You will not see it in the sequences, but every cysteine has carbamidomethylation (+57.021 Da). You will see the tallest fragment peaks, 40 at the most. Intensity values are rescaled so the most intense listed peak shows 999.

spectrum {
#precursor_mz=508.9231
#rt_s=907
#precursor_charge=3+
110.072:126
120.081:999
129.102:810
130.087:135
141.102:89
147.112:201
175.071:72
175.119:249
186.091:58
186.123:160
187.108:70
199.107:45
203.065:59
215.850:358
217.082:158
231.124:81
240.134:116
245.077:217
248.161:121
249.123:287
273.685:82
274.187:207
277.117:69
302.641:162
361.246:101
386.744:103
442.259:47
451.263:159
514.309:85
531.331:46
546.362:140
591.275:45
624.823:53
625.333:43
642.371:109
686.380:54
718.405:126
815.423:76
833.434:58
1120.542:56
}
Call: FEKADTDGDGKLTK (prob. 99%)
Modifications: none
Elemental formula: C65H105N17O25
Share of listed intensity explained: 59%
Cleavages seen: 9 of 13
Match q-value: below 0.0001
Protein's organism: Echinococcus multilocularis
Measured neutral mass: 1523.747 Da
Ion assignments: imm. F 120.08, y1-18 129.10, a2 249.12, y1 147.11, internal GK 186.12, internal DT 217.08, y5 546.36, y1-17 130.09, y7 718.41, y2 248.16, y3 361.25, y5^2 273.69, y8-18 815.42, b2 277.12, y8 833.43, y11 1120.54, y12^2 624.82, b5 591.28

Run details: organism=Echinococcus multilocularis. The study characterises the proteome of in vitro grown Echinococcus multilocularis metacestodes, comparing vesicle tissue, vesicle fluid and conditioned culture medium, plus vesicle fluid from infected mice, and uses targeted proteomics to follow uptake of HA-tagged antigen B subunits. Sample conditions: material: metacestode vesicle tissue; method: nanoLC C18, Q Exactive, data-dependent label-free. Cleavage enzyme: trypsin. Fragmentation used: HCD.